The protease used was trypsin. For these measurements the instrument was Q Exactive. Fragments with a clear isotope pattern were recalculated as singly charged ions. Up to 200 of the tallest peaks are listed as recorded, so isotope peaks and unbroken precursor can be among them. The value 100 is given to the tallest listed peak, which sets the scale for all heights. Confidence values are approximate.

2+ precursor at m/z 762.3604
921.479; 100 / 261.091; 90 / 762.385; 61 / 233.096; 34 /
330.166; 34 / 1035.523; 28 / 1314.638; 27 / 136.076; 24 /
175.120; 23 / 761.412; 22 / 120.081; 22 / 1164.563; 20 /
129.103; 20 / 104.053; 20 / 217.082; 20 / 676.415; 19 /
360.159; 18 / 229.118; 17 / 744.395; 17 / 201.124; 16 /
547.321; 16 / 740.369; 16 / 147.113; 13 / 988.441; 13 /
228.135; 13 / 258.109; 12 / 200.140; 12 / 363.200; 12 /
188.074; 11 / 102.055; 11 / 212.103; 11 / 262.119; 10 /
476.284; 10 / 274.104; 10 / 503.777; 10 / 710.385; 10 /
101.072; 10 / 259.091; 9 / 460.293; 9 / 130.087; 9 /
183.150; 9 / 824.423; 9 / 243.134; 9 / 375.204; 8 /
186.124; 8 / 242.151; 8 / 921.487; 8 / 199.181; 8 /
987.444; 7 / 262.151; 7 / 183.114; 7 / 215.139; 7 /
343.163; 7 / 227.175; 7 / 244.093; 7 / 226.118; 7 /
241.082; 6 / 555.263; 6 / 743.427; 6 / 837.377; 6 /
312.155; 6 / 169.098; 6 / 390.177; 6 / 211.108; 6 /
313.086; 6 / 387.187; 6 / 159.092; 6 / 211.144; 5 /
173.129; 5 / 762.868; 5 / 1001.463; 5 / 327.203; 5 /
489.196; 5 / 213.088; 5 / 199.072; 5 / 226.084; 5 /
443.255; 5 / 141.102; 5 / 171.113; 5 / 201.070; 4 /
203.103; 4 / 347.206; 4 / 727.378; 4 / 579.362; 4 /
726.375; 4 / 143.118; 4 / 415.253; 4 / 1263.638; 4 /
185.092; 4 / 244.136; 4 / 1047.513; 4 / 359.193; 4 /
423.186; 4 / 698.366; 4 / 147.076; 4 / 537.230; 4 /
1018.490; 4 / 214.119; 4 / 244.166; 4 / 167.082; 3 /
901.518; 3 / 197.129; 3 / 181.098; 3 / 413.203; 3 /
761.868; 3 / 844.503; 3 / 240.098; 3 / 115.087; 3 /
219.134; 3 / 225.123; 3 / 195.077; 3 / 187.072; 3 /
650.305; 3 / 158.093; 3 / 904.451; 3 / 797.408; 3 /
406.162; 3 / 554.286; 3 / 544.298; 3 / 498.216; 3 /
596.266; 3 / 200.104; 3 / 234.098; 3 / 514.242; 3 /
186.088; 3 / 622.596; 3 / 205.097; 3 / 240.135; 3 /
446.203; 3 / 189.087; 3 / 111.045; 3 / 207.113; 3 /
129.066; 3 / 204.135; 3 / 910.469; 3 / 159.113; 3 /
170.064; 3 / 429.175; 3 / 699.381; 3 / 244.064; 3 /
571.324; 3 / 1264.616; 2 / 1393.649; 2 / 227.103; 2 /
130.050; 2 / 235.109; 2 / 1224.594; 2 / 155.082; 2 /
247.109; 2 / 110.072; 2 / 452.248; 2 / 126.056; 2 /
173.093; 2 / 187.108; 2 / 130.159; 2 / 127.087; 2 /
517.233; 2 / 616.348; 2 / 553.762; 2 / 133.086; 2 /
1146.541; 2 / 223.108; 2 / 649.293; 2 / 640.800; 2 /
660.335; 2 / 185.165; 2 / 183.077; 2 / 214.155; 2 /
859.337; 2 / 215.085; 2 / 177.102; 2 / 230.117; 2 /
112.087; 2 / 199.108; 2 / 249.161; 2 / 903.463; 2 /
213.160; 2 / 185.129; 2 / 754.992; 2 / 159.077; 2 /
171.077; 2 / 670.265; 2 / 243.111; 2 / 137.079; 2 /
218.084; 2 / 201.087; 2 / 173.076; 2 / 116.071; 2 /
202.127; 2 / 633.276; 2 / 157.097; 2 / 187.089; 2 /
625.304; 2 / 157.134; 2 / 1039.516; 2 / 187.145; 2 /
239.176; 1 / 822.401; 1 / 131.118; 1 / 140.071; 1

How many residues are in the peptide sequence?
It has 13 residues.

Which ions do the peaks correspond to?
175.120	y1
262.151	y2
363.200	y3
476.284	y4
547.321	y5
710.385	y6
824.423	y7
921.479	y8
1035.523	y9
1164.563	y10
1263.638	y11
261.091	b2
360.159	b3
489.196	b4
158.093	y1-NH3
903.463	y8-H2O
904.451	y8-NH3
1018.490	y9-NH3
233.096	a2
343.163	internal VEN
446.203	internal PNYA
660.335	internal PNYALT
102.055	immonium E
104.053	immonium M
112.087	immonium R-NH3
136.076	immonium Y
137.079	immonium Y 13C
234.098	a2 13C

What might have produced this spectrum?
MEVENPNYALTSR, probability 0.99

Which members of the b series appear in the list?
b2, b3 and b4.

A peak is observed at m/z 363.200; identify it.
That's y3 at m/z 363.200, in other words the last 3 residues (TSR), charge 1+.